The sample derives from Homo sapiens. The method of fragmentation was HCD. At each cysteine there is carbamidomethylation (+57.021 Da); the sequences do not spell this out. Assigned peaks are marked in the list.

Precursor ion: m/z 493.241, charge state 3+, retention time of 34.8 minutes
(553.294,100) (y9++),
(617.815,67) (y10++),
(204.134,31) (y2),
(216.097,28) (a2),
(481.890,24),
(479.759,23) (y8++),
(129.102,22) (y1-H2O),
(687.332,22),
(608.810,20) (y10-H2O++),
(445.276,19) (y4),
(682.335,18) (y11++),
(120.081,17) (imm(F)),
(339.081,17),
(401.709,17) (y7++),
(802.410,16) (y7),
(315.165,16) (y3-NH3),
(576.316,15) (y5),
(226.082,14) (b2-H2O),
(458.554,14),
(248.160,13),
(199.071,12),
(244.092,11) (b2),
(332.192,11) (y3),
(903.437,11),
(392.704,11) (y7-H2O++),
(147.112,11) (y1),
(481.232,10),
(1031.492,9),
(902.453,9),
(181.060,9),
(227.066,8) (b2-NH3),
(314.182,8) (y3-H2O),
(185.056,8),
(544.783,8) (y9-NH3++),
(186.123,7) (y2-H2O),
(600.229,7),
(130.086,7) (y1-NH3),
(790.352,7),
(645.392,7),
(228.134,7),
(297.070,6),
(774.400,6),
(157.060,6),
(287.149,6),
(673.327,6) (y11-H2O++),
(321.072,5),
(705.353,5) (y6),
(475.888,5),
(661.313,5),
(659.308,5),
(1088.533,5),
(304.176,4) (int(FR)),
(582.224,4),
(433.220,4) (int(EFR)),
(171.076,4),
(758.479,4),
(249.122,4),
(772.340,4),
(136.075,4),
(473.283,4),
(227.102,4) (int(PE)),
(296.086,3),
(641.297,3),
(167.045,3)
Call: NEEFRPEMLQGK (confident)
Elemental formula: C63H100N18O21S | Calculated monoisotopic mass: 1476.7031 Da | Explained intensity: 66% | Bond coverage: 11 of 11 | From protein: 11-beta-hydroxysteroid dehydrogenase 1 (HSD11B1, P28845) | Protein positions: 24-35 | Observed mass: 1476.701 Da